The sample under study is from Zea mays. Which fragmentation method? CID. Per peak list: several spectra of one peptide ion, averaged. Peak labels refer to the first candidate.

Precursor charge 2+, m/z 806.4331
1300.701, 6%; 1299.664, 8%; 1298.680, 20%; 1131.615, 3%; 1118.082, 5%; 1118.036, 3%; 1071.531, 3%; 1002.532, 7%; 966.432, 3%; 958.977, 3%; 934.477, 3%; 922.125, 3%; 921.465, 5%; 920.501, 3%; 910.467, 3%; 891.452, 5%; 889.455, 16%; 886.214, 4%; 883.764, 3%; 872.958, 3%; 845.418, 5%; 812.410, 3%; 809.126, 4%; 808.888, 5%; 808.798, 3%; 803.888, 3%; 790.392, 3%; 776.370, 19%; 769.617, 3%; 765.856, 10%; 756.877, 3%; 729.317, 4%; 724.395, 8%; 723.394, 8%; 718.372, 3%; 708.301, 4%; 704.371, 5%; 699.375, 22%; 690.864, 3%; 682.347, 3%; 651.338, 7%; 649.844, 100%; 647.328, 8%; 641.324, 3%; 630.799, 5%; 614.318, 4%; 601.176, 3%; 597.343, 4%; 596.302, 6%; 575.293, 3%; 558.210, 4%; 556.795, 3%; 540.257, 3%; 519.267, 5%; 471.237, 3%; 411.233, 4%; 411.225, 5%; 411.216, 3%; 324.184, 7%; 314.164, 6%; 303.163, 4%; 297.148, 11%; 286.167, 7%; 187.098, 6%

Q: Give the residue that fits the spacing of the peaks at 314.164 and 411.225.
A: Subtraction gives 97.061, which matches the residue mass of proline (P) (97.053).

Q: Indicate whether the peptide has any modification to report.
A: None to report.

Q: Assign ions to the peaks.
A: 519.267 -> y5 | 647.328 -> y6 +Q | 776.370 -> y7 +E | 889.455 -> y8 +L | 1002.532 -> y9 +I | 1298.680 -> y12 +PAQ | 649.844 -> y12^2 | 699.375 -> y13^2 +V | 314.164 -> b3 +DVV | 411.225 -> b4 +P | 723.394 -> b7 +AQI | 556.795 -> y10-18^2 | 641.324 -> y12-17^2 | 690.864 -> y13-17^2 | 286.167 -> a3 | 297.148 -> int PAQ | 1299.664 -> y12+i

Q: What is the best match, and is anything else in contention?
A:
  DVVPAQILEQVGESK [99%]

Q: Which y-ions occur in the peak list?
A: y5, y6, y7, y8, y9, y12 and y13.

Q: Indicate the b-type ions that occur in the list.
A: b3, b4 and b7.

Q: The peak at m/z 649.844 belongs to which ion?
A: The ion y12^2 gives the peak at m/z 649.844; it corresponds to the last 12 residues (PAQILEQVGESK), charge 2+.

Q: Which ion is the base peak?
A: The identity of the m/z 649.844 peak is y12^2: the last 12 residues (PAQILEQVGESK), charge 2+.